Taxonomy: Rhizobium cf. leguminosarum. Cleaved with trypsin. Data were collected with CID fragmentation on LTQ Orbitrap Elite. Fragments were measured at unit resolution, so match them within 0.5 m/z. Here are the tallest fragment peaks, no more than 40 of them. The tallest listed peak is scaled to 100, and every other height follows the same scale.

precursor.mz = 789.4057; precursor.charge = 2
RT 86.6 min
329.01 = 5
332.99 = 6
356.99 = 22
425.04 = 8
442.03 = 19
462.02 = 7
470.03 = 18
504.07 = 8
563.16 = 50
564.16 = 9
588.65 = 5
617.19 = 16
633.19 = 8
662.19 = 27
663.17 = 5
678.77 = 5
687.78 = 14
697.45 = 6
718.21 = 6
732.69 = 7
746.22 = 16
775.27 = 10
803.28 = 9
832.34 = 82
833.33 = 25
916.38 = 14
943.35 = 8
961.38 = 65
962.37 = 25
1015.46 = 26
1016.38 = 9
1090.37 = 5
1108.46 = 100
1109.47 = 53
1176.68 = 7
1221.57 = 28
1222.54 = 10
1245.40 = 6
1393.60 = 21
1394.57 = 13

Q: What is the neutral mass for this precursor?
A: Applying (m/z − 1.00728) × 2 yields 1576.797 Da.

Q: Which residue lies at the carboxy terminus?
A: That is lysine (K).

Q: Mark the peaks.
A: y3 at 332.99, y4 at 462.02, y5 at 563.16, y6 at 662.19, y7 at 775.27, y8 at 832.34, y9 at 961.38, y10 at 1108.46, y11 at 1221.57, y13 at 1393.60, y13(2+) at 697.45, y14(2+) at 732.69, b4 at 356.99, b5 at 470.03, b6 at 617.19, b7 at 746.22, b8 at 803.28, b9 at 916.38, b10 at 1015.46, b12 at 1245.40, y9-18 at 943.35, y10-18 at 1090.37, a4 at 329.01, a7 at 718.21, y5 iso1 at 564.16, y6 iso1 at 663.17, y8 iso1 at 833.33, y9 iso1 at 962.37, b10 iso1 at 1016.38, y10 iso1 at 1109.47, y11 iso1 at 1222.54, y13 iso1 at 1394.57

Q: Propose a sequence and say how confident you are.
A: IAGDIFEGLVTEDAK
Match confidence: 0.99

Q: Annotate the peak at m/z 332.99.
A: The peak at m/z 332.99 is y3: the last 3 residues (DAK), charge 1+.

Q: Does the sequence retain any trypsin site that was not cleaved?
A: There are none.

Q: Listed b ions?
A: b4, b5, b6, b7, b8, b9, b10 and b12.

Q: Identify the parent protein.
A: Peptide ABC transporter substrate-binding protein (A4A59_30785, A0A154IB20, Rhizobium leguminosarum), residues 51 to 65; number of other genes with the same peptide: 21.